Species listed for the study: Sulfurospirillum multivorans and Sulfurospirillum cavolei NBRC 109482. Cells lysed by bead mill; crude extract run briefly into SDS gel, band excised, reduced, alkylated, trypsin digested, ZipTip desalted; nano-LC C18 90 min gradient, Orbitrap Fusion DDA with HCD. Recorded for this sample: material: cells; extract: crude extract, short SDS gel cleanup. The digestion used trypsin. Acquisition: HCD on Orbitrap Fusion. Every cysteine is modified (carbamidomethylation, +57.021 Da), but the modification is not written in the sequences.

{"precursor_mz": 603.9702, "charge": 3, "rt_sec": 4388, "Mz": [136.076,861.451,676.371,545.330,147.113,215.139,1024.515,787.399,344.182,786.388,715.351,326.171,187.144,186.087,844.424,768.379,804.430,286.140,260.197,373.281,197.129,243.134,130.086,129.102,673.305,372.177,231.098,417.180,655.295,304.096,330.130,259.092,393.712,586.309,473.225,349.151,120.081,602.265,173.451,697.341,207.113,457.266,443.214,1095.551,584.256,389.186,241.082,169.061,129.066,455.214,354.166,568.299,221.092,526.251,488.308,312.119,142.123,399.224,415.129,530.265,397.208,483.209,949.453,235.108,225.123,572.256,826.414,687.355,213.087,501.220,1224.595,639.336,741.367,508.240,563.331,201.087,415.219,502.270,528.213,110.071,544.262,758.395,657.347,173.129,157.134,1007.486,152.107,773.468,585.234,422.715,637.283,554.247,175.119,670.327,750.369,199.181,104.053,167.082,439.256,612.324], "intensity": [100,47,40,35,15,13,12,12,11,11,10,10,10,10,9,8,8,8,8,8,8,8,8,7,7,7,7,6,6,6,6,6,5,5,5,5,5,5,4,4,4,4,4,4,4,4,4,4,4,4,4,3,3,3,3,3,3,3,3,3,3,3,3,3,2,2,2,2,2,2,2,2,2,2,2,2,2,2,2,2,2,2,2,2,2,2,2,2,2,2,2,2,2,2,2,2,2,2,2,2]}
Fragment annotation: 104.053 (Imm-M), 129.102 (y1-H2O), 130.086 (y1-NH3), 136.076 (Imm-Y), 147.113 (y1), 186.087 (internal-GQ), 187.144 (y3++), 197.129 (b2-H2O), 201.087 (internal-EA), 207.113 (internal-AY-CO), 213.087 (internal-TE-H2O), 215.139 (b2), 221.092 (internal-YG), 225.123 (internal-EL-H2O), 231.098 (internal-TE), 235.108 (internal-AY), 241.082 (internal-EE-H2O), 243.134 (internal-EL), 259.092 (internal-EE), 260.197 (y2), 286.140 (internal-GDL), 304.096 (internal-MGD), 312.119 (internal-EEA-H2O), 326.171 (b3-H2O), 330.130 (internal-EEA), 344.182 (b3), 349.151 (internal-YGQ), 354.166 (internal-ELE-H2O), 372.177 (internal-ELE), 373.281 (y3), 393.712 (y7-H2O++), 399.224 (internal-GDLI), 417.180 (internal-MGDL), 422.715 (y8-NH3++), 439.256 (b4-H2O), 443.214 (internal-LEEA), 457.266 (b4), 473.225 (internal-TELE), 488.308 (y4), 501.220 (internal-ELEE), 545.330 (y5), 568.299 (b5-H2O), 586.309 (b5), 676.371 (y6), 687.355 (a6), 697.341 (b6-H2O), 715.351 (b6), 758.395 (a7), 768.379 (b7-H2O), 786.388 (b7), 787.399 (y7-NH3), 804.430 (y7), 844.424 (y8-NH3), 861.451 (y8), 949.453 (b8), 1007.486 (y9-NH3), 1024.515 (y9), 1095.551 (y10), 1224.595 (y11)
Top candidate: LTELEEAYGQMGDLIK
Confidence: almost certain
Monoisotopic mass: 1808.8866 Da
Bonds covered: 14 of 15
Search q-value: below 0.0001
Order taken from the database: L1-T2